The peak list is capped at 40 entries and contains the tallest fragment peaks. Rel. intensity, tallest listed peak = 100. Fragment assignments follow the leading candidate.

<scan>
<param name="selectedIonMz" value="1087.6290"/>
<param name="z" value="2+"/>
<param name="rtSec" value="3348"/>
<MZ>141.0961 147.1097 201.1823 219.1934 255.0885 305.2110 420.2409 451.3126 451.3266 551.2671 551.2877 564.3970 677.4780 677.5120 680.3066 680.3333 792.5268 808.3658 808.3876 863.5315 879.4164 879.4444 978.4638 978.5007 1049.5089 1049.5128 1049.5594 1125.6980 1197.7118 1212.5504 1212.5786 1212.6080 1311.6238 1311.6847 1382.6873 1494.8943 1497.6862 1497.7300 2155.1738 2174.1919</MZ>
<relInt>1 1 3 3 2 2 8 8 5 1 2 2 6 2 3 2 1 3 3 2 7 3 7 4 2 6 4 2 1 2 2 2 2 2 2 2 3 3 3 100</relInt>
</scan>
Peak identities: 451.31 -> y1 | 564.40 -> y2 | 677.48 -> y3 | 792.53 -> y4 | 1125.70 -> y7 | 1494.89 -> y12 | 420.24 -> b1 | 551.29 -> b2 | 680.33 -> b3 | 808.39 -> b5 | 879.42 -> b6 | 978.50 -> b7 | 1049.51 -> b8 | 1212.58 -> b9 | 1311.68 -> b10 | 1382.69 -> b11 | 1497.73 -> b12
Peptide: [+304.2054]-DMEGAAVAYVADLLK[+304.2054]
Match confidence: confident
Could also be: -
Formula: C83[13C]14H160N22[15N]2O29S
Calculated mass: 2173.1914 Da
Cleavages seen: 13 of 14
Neutral mass: 2173.243 Da
Stretches of unproven order: G4-A5

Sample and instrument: Sample from Arachis hypogaea. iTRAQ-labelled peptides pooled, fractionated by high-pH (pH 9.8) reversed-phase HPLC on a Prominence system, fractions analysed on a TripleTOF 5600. The proteins were cleaved with trypsin. Spectra were acquired on TripleTOF 5600.